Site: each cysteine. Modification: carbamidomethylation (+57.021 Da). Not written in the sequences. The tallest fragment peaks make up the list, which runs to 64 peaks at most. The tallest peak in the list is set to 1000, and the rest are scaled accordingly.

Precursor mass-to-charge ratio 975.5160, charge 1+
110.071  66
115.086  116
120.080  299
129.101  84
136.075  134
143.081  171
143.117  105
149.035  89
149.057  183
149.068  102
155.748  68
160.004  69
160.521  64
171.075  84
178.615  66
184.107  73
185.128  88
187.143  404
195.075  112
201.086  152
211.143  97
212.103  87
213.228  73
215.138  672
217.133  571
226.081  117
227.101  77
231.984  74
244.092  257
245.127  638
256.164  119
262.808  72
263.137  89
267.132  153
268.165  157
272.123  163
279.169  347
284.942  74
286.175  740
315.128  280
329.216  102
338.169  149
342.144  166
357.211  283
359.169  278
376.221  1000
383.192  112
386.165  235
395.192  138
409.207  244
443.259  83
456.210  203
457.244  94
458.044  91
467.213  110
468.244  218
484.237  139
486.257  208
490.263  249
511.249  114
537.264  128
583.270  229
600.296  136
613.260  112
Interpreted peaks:
279.169 y2 +FL
376.221 y3 +P
490.263 y4 +N
215.138 b2 +TL
286.175 b3 +A
357.211 b4 +A
486.257 b5 +E
600.296 b6 +N
468.244 b5-18
583.270 b6-17
187.143 a2
329.216 a4
256.164 internal-LAA
272.123 internal-AAE
315.128 internal-AEN
359.169 internal-NPF
386.165 internal-AAEN
120.080 immonium F
ID: TLAAENPFL (0.99)
PTMs: none
Formula: C45H70N10O14
Mass error: +1.5 ppm
Explained intensity: 49%
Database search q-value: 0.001
Neutral mass: 974.509 Da

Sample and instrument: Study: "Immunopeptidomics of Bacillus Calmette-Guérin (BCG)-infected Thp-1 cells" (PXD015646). Conditions of this sample: organism: Homo sapiens infected with Mycobacterium bovis BCG; strain: THP-1; material: macrophage-like cells (PMA-differentiated); treatment: infection with BCG-GFP; extract: HLA class I-bound peptides (W6/32 immunoprecipitation); fraction: pooled odd HPLC fractions. Take into account that no protease digestion was applied to these peptides. The instrument used was Orbitrap Fusion Lumos.